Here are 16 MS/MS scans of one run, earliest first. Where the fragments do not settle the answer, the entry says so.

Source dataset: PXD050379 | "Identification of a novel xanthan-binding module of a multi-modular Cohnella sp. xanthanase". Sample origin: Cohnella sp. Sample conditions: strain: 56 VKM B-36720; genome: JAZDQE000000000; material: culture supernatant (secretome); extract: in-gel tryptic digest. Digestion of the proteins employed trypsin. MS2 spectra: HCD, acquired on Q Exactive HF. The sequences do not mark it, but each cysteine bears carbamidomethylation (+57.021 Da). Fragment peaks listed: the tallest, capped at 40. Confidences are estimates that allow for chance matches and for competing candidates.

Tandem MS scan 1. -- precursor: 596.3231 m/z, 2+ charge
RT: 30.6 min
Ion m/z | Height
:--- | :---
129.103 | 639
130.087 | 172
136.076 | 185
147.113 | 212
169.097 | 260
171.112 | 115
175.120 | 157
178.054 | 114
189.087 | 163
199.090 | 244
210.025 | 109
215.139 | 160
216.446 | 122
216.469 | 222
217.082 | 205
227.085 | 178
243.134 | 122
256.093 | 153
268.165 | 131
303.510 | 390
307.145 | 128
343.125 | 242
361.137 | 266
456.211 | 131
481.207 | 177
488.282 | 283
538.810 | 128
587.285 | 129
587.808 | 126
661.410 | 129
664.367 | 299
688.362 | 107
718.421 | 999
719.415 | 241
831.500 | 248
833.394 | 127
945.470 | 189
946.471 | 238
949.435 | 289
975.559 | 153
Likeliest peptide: DTGSIGGSITKR, probability 99%
Molecular formula: C48H86N16O19
Observed mass: 1190.632 Da
Peaks accounted for:
175.12  y(1)
189.09  a(2)
217.08  b(2)
256.09  b(3)-H2O
343.13  b(4)-H2O
361.14  b(4)
456.21  b(5)-H2O
488.28  y(10)^2+
538.81  y(11)^2+
587.81  precursor-NH3^2+
661.41  y(6)
718.42  y(7)
831.50  y(8)
975.56  y(10)

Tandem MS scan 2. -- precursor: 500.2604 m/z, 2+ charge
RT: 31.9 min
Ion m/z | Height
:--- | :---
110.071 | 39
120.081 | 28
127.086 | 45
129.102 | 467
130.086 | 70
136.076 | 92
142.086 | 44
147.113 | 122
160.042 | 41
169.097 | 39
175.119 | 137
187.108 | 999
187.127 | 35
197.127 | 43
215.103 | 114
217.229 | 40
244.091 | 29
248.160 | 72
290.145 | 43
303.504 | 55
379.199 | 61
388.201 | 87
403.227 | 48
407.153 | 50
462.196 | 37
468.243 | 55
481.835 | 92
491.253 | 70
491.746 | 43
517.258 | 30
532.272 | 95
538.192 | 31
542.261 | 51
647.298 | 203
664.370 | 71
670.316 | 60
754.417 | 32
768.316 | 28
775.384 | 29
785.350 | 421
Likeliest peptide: (pyro)-QLKDEIDR, probability 99%
Molecular formula: C42H70N12O16
Observed mass: 998.506 Da
Peaks accounted for:
175.12  y(1)
197.13  a(2)
290.15  y(2)
379.20  y(6)-H2O^2+
388.20  y(6)^2+
403.23  y(3)
468.24  b(4)
491.25  precursor-H2O^2+
491.75  precursor-NH3^2+
532.27  y(4)
647.30  y(5)
775.38  y(6)

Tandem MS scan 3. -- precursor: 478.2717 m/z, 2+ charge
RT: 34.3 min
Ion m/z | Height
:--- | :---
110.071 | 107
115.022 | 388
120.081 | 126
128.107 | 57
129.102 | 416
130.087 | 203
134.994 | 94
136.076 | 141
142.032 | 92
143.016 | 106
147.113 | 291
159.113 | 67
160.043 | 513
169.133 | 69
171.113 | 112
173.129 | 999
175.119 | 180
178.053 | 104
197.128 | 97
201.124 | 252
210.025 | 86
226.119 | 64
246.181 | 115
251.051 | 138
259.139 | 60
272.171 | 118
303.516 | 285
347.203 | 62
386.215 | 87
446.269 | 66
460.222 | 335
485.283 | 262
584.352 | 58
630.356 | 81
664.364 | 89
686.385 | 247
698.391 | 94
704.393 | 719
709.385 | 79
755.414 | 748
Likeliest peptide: SIGNVVNPR, probability 99%
Molecular formula: C40H70N14O13
Observed mass: 954.529 Da
Peaks accounted for:
173.13  a(2)
175.12  y(1)
201.12  b(2)
272.17  y(2)
386.22  y(3)
485.28  y(4)
584.35  y(5)
698.39  y(6)
755.41  y(7)

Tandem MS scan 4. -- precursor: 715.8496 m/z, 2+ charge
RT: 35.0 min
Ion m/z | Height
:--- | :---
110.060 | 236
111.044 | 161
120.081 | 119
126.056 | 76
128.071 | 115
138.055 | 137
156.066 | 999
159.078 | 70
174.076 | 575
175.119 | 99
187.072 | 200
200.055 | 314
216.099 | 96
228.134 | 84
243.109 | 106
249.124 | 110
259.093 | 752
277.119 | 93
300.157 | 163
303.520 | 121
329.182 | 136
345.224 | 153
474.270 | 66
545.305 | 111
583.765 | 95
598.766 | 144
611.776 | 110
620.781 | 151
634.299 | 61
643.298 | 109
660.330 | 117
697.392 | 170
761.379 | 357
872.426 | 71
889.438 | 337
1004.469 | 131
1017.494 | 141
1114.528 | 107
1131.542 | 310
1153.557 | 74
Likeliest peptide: DAINQQTDAEGLR, probability 99%
Molecular formula: C57H95N19O24
Observed mass: 1429.685 Da
Peaks accounted for:
159.08  a(2)
175.12  y(1)
187.07  b(2)
300.16  b(3)
345.22  y(3)
474.27  y(4)
545.31  y(5)
660.33  y(6)
761.38  y(7)
889.44  y(8)
1017.49  y(9)
1131.54  y(10)

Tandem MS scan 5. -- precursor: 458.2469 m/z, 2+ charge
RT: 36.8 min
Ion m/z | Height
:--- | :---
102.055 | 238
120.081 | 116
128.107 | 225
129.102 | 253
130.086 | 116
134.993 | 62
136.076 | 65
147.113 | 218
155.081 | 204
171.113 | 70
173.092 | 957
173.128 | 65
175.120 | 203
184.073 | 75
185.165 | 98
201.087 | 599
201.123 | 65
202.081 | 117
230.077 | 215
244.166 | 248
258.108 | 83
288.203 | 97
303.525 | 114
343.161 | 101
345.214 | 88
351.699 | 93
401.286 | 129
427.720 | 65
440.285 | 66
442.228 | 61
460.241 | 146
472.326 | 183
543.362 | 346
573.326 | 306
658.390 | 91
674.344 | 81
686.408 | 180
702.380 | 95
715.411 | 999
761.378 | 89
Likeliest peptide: NDLLDTPK, probability 45%; else NDLIDTPK, probability 45%
These differ only by I and L, which have the same mass.
Observed mass: 914.479 Da
Peaks accounted for (top candidate):
129.10  y(1)-H2O
130.09  y(1)-NH3
147.11  y(1)
202.08  a(2)
230.08  b(2)
244.17  y(2)
343.16  b(3)
345.21  y(3)
442.23  y(4)-H2O
460.24  y(4)
573.33  y(5)
686.41  y(6)

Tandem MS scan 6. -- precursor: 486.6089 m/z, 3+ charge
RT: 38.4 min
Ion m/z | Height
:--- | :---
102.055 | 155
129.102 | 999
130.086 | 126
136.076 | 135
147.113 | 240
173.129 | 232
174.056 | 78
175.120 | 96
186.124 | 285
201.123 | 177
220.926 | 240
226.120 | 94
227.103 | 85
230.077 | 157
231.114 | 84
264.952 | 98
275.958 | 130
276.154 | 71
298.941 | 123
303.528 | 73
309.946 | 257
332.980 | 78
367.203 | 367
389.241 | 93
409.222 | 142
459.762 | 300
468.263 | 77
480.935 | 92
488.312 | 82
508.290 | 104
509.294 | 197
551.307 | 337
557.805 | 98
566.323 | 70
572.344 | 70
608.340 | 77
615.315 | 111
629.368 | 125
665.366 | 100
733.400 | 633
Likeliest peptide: KDIPAFRPGDTLK, probability 90%
Molecular formula: C66H108N18O19
Observed mass: 1456.805 Da
Peaks accounted for:
129.10  y(1)-H2O
130.09  y(1)-NH3
147.11  y(1)
226.12  b(2)-H2O
227.10  b(2)-NH3
480.94  precursor-NH3^3+
551.31  y(10)^2+
665.37  y(12)^2+

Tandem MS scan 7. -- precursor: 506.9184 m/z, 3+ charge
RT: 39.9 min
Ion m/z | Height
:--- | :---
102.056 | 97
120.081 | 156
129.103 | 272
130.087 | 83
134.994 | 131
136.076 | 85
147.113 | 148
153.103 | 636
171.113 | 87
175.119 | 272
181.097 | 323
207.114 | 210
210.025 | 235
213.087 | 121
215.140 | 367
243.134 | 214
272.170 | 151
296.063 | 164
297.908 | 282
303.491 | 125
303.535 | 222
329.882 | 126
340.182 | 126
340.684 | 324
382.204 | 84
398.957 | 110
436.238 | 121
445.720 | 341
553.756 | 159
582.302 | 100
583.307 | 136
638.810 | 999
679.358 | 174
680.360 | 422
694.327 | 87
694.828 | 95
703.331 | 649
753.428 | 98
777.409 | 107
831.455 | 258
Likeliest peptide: IEGITDLRDESDR, probability 90%
Molecular formula: C61H103N19O26
Observed mass: 1517.733 Da
Peaks accounted for:
102.06  E immonium
175.12  y(1)
215.14  a(2)
243.13  b(2)
445.72  y(7)^2+
553.76  y(9)^2+
638.81  y(11)^2+
694.33  y(12)-H2O^2+
694.83  y(12)-H2O^2+ iso1
703.33  y(12)^2+

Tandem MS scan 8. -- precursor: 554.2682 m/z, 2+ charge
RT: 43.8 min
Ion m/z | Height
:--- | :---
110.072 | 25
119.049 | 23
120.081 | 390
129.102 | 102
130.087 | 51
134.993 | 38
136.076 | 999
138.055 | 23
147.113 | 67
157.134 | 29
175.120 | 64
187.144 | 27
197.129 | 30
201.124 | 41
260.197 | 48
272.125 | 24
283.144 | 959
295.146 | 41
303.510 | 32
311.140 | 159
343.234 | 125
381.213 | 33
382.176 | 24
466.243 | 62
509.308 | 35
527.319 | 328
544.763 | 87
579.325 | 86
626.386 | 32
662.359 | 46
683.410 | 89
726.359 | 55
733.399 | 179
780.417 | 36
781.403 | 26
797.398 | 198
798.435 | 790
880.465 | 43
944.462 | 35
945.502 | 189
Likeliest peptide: YFAM(ox)IYQR, probability 90%; else YFAM(ox)LYQR, probability 5%
These differ only by I and L, which have the same mass.
Molecular formula: C52H74N12O13S
Observed mass: 1106.522 Da
Peaks accounted for (top candidate):
120.08  F immonium
136.08  Y immonium
175.12  y(1)
283.14  a(2)
311.14  b(2)
382.18  b(3)
466.24  y(3)
579.33  y(4)
662.36  y(5)-CH4SO
726.36  y(5)
733.40  y(6)-CH4SO
797.40  y(6)
880.47  y(7)-CH4SO
944.46  y(7)

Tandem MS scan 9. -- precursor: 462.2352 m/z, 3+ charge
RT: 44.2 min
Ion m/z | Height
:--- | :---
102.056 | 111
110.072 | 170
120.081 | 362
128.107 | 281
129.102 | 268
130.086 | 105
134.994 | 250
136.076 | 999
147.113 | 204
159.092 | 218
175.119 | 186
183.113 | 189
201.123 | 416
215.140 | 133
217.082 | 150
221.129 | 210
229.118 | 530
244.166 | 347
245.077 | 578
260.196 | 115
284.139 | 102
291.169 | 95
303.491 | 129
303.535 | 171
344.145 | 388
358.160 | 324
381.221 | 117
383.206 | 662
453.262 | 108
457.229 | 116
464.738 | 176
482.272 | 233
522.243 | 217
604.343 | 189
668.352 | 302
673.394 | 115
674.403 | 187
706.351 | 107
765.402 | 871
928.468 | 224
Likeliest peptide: LDEVYPWTHPK, probability 99%
Molecular formula: C66H93N15O18
Observed mass: 1383.684 Da
Peaks accounted for:
102.06  E immonium
110.07  H immonium
129.10  y(1)-H2O
130.09  y(1)-NH3
136.08  Y immonium
147.11  y(1)
159.09  W immonium
201.12  a(2)
217.08  int DE-CO
229.12  b(2)
244.17  y(2)
245.08  int DE
284.14  int PW
344.15  int DEV
358.16  b(3)
381.22  y(3)
383.21  y(6)^2+
457.23  b(4)
464.74  y(7)^2+
482.27  y(4)
522.24  int PWTH
668.35  y(5)
765.40  y(6)
928.47  y(7)

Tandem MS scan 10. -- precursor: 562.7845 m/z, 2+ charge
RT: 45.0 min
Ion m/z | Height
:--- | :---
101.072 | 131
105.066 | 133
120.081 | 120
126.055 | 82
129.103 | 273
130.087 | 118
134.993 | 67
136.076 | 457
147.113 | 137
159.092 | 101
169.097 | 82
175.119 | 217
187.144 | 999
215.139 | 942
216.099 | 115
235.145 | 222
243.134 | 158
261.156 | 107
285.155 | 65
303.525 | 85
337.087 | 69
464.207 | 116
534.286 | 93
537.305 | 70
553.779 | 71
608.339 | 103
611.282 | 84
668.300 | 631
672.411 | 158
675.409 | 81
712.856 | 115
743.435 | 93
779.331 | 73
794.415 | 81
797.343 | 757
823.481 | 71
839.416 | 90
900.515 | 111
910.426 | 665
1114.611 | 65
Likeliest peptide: TLIEGFSSDR, probability 99%
Molecular formula: C48H77N13O18
Observed mass: 1123.554 Da
Peaks accounted for:
120.08  F immonium
175.12  y(1)
187.14  a(2)
215.14  b(2)
243.13  int IE
464.21  y(4)
553.78  precursor-H2O^2+
611.28  y(5)
668.30  y(6)
779.33  y(7)-H2O
797.34  y(7)
910.43  y(8)

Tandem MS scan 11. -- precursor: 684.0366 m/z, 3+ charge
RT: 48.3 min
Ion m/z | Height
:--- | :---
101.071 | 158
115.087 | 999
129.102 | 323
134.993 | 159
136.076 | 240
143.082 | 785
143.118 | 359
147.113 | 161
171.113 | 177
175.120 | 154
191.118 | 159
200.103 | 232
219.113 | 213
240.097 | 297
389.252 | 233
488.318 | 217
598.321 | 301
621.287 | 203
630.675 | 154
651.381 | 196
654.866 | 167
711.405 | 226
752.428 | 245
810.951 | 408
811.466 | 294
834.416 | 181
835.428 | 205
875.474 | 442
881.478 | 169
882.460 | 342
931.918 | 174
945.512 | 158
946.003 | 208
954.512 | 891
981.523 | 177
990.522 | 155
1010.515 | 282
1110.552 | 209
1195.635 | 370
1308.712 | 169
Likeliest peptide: AAGTEAQLLGKEETYVTIR, probability 99%
Molecular formula: C89H148N24O31
Observed mass: 2049.088 Da
Peaks accounted for:
101.07  Q immonium
115.09  a(2)
136.08  Y immonium
143.08  b(2)
143.12  int LG-CO
171.11  int LG
175.12  y(1)
200.10  b(3)
389.25  y(3)
488.32  y(4)
598.32  y(10)^2+
651.38  y(5)
654.87  y(11)^2+
711.41  y(12)^2+
752.43  y(6)
810.95  y(14)^2+
875.47  y(15)^2+
881.48  y(7)
945.51  y(17)-H2O^2+
946.00  y(17)-NH3^2+
954.51  y(17)^2+
981.52  y(18)-NH3^2+
1010.52  y(8)
1195.64  y(10)
1308.71  y(11)

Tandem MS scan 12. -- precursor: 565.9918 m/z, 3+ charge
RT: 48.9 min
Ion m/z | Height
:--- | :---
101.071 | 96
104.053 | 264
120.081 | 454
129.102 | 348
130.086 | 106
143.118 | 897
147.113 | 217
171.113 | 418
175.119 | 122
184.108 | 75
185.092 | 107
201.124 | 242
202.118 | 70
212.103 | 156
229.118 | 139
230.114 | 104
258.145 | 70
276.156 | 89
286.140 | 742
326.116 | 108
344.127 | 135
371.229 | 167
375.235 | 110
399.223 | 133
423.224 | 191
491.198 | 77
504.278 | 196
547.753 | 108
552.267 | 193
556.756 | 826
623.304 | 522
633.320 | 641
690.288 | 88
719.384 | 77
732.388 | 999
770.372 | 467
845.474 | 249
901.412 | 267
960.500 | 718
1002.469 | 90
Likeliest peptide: unknown
Observed mass: 1694.954 Da

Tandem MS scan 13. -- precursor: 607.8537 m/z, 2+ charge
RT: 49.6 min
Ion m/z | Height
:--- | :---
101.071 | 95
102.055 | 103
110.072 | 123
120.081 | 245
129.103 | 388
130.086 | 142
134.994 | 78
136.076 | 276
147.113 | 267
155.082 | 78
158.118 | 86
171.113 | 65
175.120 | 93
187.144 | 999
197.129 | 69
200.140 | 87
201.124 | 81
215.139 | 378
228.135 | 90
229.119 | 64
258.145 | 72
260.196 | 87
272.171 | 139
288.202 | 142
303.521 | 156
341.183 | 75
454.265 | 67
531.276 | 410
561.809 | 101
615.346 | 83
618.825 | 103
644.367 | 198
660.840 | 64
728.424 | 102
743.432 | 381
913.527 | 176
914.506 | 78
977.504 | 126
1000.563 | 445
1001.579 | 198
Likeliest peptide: TLSGIVLPDTAK, probability 99%
Molecular formula: C54H95N13O18
Observed mass: 1213.693 Da
Peaks accounted for:
129.10  y(1)-H2O
130.09  y(1)-NH3
147.11  y(1)
171.11  int GI
187.14  a(2)
197.13  b(2)-H2O
200.14  y(2)-H2O
201.12  y(2)-NH3
215.14  b(2)
258.15  int LSG
341.18  b(4)-H2O
454.27  b(5)-H2O
531.28  y(5)
644.37  y(6)
743.43  y(7)
913.53  y(9)
1000.56  y(10)

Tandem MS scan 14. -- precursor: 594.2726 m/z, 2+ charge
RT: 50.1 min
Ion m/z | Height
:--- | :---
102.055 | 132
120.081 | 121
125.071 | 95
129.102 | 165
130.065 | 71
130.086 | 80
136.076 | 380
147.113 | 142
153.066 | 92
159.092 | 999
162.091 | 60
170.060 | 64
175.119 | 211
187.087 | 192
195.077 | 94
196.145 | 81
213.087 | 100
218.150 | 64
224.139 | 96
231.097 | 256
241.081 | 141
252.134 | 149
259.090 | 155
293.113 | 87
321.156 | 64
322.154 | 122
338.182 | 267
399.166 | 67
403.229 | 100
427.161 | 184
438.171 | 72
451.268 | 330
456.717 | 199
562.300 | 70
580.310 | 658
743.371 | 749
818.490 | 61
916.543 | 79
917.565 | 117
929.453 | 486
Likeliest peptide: EEWYEIYR, probability 99%
Molecular formula: C56H74N12O17
Observed mass: 1186.531 Da
Peaks accounted for:
102.06  a(1)
136.08  Y immonium
159.09  W immonium
175.12  y(1)
231.10  a(2)
241.08  b(2)-H2O
259.09  b(2)
293.11  int YE
321.16  y(2)-NH3
338.18  y(2)
427.16  b(3)-H2O
451.27  y(3)
456.72  y(6)-NH3^2+
562.30  y(4)-H2O
580.31  y(4)
743.37  y(5)
929.45  y(6)

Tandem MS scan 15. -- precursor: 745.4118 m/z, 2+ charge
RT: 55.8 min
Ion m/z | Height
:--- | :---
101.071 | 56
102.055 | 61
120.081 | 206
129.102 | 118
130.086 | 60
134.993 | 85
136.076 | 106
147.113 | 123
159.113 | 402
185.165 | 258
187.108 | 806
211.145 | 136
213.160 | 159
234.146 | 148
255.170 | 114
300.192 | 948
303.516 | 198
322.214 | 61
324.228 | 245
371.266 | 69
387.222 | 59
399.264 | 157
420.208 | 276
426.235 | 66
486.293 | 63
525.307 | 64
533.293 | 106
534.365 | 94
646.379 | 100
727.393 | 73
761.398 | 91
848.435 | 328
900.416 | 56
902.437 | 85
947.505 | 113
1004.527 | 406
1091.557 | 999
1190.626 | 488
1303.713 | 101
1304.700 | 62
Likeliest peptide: SVIVSGVSDLLGESK, probability 99%
Molecular formula: C64H112N16O24
Observed mass: 1488.809 Da
Peaks accounted for:
102.06  E immonium
129.10  y(1)-H2O
130.09  y(1)-NH3
147.11  y(1)
159.11  a(2)
185.17  int VI-CO
187.11  b(2)
213.16  int VI
234.15  y(2)
300.19  b(3)
371.27  a(4)
399.26  b(4)
420.21  y(4)
486.29  b(5)
525.31  b(6)-H2O
533.29  y(5)
646.38  y(6)
761.40  y(7)
848.44  y(8)
947.51  y(9)
1004.53  y(10)
1091.56  y(11)
1190.63  y(12)
1303.71  y(13)

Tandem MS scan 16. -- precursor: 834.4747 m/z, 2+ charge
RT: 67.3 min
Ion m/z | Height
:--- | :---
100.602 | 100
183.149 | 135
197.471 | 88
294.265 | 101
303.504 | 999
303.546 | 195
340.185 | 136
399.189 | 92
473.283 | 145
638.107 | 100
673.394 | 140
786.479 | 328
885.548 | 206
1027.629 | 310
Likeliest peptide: SVDPLEAAVLSIGQIR, probability 90%
Molecular formula: C73H126N20O24
Observed mass: 1666.935 Da
Peaks accounted for:
340.19  int PLE
399.19  b(4)
473.28  y(4)
673.39  y(6)
786.48  y(7)
885.55  y(8)
1027.63  y(10)